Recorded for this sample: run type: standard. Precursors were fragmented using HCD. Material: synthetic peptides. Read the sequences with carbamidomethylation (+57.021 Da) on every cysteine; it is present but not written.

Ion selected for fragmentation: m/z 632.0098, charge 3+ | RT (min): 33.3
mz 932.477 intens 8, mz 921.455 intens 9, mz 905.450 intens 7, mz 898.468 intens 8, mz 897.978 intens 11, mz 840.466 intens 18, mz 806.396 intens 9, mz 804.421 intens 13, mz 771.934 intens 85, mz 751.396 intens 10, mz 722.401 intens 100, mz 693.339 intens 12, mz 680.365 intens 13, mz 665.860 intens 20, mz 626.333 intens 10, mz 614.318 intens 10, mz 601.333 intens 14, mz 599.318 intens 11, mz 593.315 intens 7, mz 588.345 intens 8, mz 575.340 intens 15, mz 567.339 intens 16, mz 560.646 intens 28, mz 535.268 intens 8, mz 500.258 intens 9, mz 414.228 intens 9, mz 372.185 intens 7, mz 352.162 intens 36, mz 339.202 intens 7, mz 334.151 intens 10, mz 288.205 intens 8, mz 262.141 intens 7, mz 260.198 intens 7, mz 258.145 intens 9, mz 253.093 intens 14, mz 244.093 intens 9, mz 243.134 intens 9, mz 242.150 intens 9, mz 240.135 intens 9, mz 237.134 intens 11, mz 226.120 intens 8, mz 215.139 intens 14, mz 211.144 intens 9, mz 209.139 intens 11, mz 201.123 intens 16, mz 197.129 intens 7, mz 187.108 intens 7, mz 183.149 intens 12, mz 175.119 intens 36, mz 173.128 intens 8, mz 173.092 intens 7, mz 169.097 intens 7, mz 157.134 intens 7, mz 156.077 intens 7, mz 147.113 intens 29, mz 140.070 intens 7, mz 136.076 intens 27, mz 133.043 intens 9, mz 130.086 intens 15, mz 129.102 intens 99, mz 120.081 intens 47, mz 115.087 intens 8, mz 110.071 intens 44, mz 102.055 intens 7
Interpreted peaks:
722.401	y(12)^2
771.934	y(13)^2
110.071	imm H
175.119	y(1)
352.162	b(3)
560.646	y(14)^3
665.860	y(11)^2
840.466	y(14)^2
201.123	internal SL
253.093	internal DH
215.139	internal LE-CO
601.333	y(10)^2
804.421	y(7)
209.139	internal HV-CO
237.134	internal HV
897.978	y(15)^2
626.333	precursor-NH3^3
334.151	b(3)-H2O
243.134	internal LE
242.150	internal LQ
226.120	b(4)^2
588.345	y(5)
173.128	internal SL-CO
932.477	y(8)
187.108	a(2)
102.055	imm E
Candidate: VDHVLERLQSESLVNR (99%)
Theoretical neutral mass: 1893.0068 Da | Intensity explained: 52% | Bonds covered: 10 of 15 | Observed mass: 1893.008 Da